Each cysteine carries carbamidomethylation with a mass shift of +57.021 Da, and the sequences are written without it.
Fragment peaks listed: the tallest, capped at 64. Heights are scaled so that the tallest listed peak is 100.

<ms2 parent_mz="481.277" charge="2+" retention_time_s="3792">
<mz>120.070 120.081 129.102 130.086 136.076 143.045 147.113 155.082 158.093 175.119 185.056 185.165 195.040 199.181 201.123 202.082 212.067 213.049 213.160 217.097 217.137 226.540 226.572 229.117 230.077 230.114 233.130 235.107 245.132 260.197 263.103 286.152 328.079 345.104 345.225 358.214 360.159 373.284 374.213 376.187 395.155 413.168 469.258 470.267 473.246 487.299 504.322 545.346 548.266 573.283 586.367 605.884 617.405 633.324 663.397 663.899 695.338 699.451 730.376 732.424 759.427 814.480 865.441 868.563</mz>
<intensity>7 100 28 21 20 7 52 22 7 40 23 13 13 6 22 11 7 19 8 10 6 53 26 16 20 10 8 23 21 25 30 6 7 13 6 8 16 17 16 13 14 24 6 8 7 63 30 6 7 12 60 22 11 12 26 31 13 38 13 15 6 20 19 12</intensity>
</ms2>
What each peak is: 120.081 is immonium F, 487.299 is y4+, 586.367 is y5+, 175.119 is y1+, 699.451 is y6+, 263.103 is b2+, 235.107 is a2+, 814.480 is y7+, 374.213 is y3+, 376.187 is b3+, 470.267 is y4-NH3+, 158.093 is y1-NH3+, 286.152 is y2-NH3+
Top candidate: FDIVLAQR
P(correct): 0.99
PTMs: none
Explained intensity: 34%
Backbone bonds with an ion: 6 of 7
Protein: Glycogen synthase (glgA, A0ABX5QPQ4)
Protein's organism: Fervidobacterium changbaicum
Observed mass: 960.539 Da

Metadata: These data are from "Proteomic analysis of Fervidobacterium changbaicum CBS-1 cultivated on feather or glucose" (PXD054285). Sampled organism(s): Fervidobacterium changbaicum. The digestion used trypsin. Instrument: Orbitrap Exploris 480.